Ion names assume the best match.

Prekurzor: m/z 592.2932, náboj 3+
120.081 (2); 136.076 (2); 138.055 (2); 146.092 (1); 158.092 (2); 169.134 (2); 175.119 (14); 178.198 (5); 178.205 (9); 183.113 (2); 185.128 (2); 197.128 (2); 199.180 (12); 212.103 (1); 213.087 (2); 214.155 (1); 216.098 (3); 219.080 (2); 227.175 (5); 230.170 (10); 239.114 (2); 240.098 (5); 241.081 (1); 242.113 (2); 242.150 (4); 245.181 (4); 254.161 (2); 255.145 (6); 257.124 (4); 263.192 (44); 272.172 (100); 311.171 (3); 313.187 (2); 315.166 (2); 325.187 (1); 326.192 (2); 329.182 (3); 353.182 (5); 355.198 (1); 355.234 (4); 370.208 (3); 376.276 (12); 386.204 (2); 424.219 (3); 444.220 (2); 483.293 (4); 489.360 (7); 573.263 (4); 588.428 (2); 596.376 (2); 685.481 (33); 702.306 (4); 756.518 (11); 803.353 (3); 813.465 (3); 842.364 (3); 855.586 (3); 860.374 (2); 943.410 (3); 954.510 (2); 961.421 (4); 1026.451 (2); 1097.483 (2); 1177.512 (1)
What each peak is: 158.092 (y1-NH3); 175.119 (y1); 185.128 (internal LA); 199.180 (a2); 213.087 (internal DP); 214.155 (internal LQ-CO); 219.080 (internal AM(+15.99)); 227.175 (b2); 242.150 (internal LQ); 254.161 (y2-H2O); 255.145 (y2-NH3); 257.124 (internal QQ); 272.172 (y2); 313.187 (internal QLA); 355.234 (b3); 370.208 (internal LQQ); 444.220 (y4); 483.293 (b4); 573.263 (y5); 596.376 (b5); 702.306 (y6); 803.353 (y7); 842.364 (y8-H2O); 860.374 (y8); 943.410 (y9-H2O); 954.510 (b9-H2O); 961.421 (y9)
Top candidate: LLQQLAM(+15.99)TGTEEGDPR - confident, 99%
Mods: oxidation on M7; Elemental formula: C73H123N21O28S; Calculated monoisotopic mass: 1773.8567 Da; Precursor error: +0.6 ppm; Explained intensity: 50%; Bonds covered: 12 of 15; From protein: GTPase-activating protein and VPS9 domain-containing protein 1 (Gapvd1, Q6PAR5); Organism: Mus musculus

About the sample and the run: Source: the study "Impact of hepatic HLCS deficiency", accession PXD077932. Material from Mus musculus was analysed. The sample: run type: fraction series; material: liver; genotype: Hlcs floxed; time: 24 h fasted; tmt mix: eGFP-injected control and iCre-injected Hlcs liver knockout; fraction: 23. Proteolysis was carried out with trypsin. Mass spectrometer: Orbitrap Fusion Lumos. Fragmentation method: HCD.